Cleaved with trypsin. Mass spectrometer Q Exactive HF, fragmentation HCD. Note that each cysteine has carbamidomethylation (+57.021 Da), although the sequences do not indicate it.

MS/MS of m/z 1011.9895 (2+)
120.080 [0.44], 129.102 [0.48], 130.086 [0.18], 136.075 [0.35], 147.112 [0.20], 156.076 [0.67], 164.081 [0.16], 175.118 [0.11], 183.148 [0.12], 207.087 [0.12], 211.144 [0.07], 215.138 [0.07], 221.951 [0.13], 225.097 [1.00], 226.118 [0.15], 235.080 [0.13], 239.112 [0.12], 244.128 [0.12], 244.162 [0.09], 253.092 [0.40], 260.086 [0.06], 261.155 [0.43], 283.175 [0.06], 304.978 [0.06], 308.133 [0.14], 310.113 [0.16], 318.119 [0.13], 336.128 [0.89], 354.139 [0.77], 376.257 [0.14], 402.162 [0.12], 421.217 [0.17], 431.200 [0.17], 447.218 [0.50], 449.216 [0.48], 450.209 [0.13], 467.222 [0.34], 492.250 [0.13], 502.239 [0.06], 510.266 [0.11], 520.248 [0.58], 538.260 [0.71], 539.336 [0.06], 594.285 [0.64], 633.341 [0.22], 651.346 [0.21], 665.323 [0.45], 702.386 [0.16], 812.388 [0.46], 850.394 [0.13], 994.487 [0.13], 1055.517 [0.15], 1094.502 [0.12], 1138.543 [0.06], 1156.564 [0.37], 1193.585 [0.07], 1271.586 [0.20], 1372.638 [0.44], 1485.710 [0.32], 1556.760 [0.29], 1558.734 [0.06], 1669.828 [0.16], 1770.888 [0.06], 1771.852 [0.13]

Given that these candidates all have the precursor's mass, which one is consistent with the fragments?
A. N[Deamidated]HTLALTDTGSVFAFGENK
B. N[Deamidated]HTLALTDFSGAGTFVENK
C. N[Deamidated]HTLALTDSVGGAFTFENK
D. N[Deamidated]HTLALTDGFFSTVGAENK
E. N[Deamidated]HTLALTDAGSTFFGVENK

Final answer: A, N[Deamidated]HTLALTDTGSVFAFGENK.

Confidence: 99%
Peak identities: a2 225.097 | b3-H2O 336.128 | b3 354.139 | b5 538.260 | y5 594.285 | b5-H2O 520.248 | y4 447.218 | y1-H2O 129.102 | b4-H2O 449.216 | y7 812.388 | y6 665.323 | y13 1372.638 | F immonium 120.080 | y2 261.155 | b2 253.092 | y11 1156.564 | b4 467.222 | y14 1485.710 | y15 1556.760 | b6-H2O 633.341 | b6 651.346 | y1 147.112 | y12 1271.586 | y1-NH3 130.086 | y16 1669.828 | y10 1055.517 | b8-NH3 850.394 | b2-H2O 235.080 | internal HT 239.112 | y2-NH3 244.128 | b11-H2O 1094.502 | a5 510.266 | b12-H2O 1193.585 | internal TL 215.138 | y17 1770.888 | b15-H2O 1558.734 | y11-H2O 1138.543